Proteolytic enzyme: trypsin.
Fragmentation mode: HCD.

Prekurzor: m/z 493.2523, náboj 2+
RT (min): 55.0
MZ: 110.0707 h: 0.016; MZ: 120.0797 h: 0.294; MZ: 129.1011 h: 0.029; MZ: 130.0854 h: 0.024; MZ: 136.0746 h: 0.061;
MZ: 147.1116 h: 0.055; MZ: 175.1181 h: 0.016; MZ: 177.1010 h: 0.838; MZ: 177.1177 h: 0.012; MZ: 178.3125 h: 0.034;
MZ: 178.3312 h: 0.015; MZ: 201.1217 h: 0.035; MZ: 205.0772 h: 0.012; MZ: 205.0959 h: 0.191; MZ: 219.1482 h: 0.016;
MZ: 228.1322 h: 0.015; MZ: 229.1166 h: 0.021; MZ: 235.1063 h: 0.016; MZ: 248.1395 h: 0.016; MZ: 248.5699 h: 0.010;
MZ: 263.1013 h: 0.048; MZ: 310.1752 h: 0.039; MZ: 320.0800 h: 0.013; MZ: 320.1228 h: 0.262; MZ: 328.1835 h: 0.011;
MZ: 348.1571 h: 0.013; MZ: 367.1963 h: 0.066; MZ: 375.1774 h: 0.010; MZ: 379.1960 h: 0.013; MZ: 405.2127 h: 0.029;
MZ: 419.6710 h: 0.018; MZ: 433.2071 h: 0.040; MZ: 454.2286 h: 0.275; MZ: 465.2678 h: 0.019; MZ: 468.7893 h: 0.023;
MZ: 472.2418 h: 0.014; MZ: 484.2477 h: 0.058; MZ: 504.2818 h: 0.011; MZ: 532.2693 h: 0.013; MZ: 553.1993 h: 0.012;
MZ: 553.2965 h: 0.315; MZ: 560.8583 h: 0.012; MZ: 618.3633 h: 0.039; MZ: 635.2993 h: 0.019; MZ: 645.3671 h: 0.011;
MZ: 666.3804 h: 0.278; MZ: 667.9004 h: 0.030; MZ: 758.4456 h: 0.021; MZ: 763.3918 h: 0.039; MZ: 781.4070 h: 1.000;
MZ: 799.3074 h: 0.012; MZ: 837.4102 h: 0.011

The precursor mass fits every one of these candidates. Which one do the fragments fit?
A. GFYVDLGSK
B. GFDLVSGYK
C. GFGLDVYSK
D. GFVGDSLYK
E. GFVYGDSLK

B, i.e. GFDLVSGYK.

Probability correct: 99%
Ion assignments:
120.0797: imm(F)
129.1011: y1-H2O+
130.0854: y1-NH3+
136.0746: imm(Y)
147.1116: y1+
177.1010: a2+
201.1217: internal DL-CO
205.0959: b2+
229.1166: internal DL
235.1063: internal FD-CO
263.1013: internal FD
310.1752: y2+
320.1228: b3+
328.1835: internal DLV
367.1963: y3+
405.2127: a4+
433.2071: b4+
454.2286: y4+
484.2477: p-H2O++
504.2818: a5+
532.2693: b5+
553.2965: y5+
666.3804: y6+
763.3918: y7-H2O+
781.4070: y7+